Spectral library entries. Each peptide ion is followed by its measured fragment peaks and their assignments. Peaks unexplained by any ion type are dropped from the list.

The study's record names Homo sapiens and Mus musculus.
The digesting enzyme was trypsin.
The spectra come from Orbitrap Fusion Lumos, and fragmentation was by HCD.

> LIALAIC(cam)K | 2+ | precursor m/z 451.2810
147.113 0.033 = y1
157.134 0.066 = internal IA-28
185.129 0.071 = internal IA
199.181 0.833 = a2
227.176 0.238 = b2
256.166 0.170 = internal ALA
274.122 0.034 = internal IC(cam)
289.133 0.045 = y2-18
290.117 0.020 = y2-17
298.213 0.106 = b3
307.144 0.458 = y2
345.159 0.042 = internal AIC(cam)
369.250 0.085 = internal IALA
420.228 0.165 = y3
458.244 0.014 = internal LAIC(cam)
482.333 0.011 = b5
491.265 0.228 = y4
604.348 0.190 = y5
675.385 1.000 = y6
788.469 0.118 = y7
Estimated probability: 99%

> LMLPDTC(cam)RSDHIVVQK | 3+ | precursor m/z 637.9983
147.113 0.030 = y1
217.137 0.474 = a2
228.134 0.024 = internal VQ
245.132 0.429 = b2
257.161 0.040 = y2-18
258.145 0.058 = y2-17
275.172 0.067 = y2
358.217 0.040 = b3
374.240 0.098 = y3
473.309 0.063 = y4
518.928 0.199 = y13^3+
556.623 0.100 = y14^3+
586.393 0.020 = y5
621.325 0.018 = y10^2+
663.801 0.018 = b11^2+
671.850 0.094 = y11^2+
723.452 0.055 = y6
729.362 0.077 = y12^2+
768.883 0.050 = y13-18^2+
769.380 0.071 = y13-17^2+
777.888 1.000 = y13^2+
825.426 0.024 = y14-18^2+
825.923 0.036 = y14-17^2+
834.430 0.456 = y14^2+
899.950 0.159 = y15^2+
Estimated probability: 99%

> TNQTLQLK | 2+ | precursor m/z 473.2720
147.113 0.304 = y1
188.103 0.096 = a2
198.087 0.091 = b2-18
199.071 0.205 = b2-17
216.098 0.481 = b2
260.197 0.413 = y2
326.146 0.053 = b3-18
327.130 0.096 = b3-17
343.198 0.135 = internal QTL
344.157 0.103 = b3
356.722 0.173 = y6-18^2+
370.245 0.136 = y3-18
371.229 0.218 = y3-17
388.256 0.284 = y3
428.178 0.077 = b4-17
464.267 0.066 = parent-18^2+
464.759 0.065 = parent-17^2+
471.257 0.063 = internal QTLQ
501.340 0.534 = y4
602.387 0.972 = y5
712.435 0.225 = y6-18
713.419 0.566 = y6-17
730.445 1.000 = y6
827.461 0.153 = y7-17
844.487 0.204 = y7
Estimated probability: 99%